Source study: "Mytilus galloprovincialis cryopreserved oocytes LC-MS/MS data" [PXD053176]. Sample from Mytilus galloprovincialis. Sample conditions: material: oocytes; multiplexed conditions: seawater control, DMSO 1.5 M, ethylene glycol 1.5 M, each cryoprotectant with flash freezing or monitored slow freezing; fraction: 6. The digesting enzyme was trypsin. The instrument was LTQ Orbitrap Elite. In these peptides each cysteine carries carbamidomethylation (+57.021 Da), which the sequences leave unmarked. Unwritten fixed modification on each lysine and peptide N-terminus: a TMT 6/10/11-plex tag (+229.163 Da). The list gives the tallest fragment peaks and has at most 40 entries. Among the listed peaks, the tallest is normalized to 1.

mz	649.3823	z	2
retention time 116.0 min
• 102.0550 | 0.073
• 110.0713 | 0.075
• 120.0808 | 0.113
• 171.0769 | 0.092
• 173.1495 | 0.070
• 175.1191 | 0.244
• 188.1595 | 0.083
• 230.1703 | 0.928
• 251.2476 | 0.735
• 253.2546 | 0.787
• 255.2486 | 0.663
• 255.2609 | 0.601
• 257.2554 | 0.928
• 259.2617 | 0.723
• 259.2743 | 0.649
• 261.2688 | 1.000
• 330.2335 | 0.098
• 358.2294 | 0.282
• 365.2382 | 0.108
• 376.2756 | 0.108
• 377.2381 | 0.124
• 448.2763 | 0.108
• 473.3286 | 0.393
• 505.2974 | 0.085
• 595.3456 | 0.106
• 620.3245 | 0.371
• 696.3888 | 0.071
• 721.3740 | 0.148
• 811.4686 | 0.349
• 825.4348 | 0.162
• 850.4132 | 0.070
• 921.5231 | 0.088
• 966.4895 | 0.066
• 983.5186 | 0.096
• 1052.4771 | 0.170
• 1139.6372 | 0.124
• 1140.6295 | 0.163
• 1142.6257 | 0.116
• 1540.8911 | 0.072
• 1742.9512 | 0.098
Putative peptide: FAFTEPK 0.90
PTMs: only the fixed ones
Error: +1.3 ppm
Source protein: cellulase (MGAL_10B058072, A0A8B6CAT4)
Protein positions: 855-861
Taxon: Mytilus galloprovincialis
Residues whose order the peaks leave open: none
Labelled peaks: 102.0550: immonium E; 120.0808: immonium F; 230.1703: tag ion; 376.2756: y1; 377.2381: b1; 448.2763: b2; 473.3286: y2; 595.3456: b3; 696.3888: b4; 825.4348: b5; 921.5231: y6